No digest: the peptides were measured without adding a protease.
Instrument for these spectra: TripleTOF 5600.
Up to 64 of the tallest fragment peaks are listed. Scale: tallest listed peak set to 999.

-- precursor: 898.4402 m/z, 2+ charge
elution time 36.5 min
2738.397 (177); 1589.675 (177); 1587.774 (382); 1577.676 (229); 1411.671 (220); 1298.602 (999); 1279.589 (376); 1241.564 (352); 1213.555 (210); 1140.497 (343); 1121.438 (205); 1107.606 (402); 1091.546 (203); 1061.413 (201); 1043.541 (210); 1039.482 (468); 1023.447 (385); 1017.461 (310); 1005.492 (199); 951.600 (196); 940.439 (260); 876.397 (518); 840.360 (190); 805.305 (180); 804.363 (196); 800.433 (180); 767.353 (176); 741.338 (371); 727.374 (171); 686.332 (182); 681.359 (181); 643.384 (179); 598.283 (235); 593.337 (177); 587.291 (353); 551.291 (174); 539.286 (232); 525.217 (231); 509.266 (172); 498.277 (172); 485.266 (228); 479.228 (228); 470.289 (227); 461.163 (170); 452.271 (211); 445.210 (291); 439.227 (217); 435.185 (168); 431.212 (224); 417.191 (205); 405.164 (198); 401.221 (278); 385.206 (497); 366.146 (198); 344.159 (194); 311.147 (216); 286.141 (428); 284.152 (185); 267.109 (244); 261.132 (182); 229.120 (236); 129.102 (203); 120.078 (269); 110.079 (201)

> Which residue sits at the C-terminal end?
Histidine, i.e. H.

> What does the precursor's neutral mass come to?
1794.866 Da, which is the difference m/z − 1.00728 multiplied by 2.

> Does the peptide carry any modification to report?
None to report.

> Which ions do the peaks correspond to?
431.212 = y3, 587.291 = y5, 876.397 = y8, 1039.482 = y9, 1140.497 = y10, 1241.564 = y11, 1298.602 = y12, 1411.671 = y13, 385.206 = b4, 267.109 = y2-NH3, 129.102 = a2, 286.141 = int. GID, 120.078 = imm. F

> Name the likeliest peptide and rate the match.
* VGIDLGTTYSCVGVFQH - very strong, 99%

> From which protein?
Heat shock cognate 71 kDa protein (HSPA8, P11142), residues 7 to 23.

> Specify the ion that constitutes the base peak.
m/z 1298.602 is assigned as y12, that is, the last 12 residues (GTTYSCVGVFQH), charge 1+.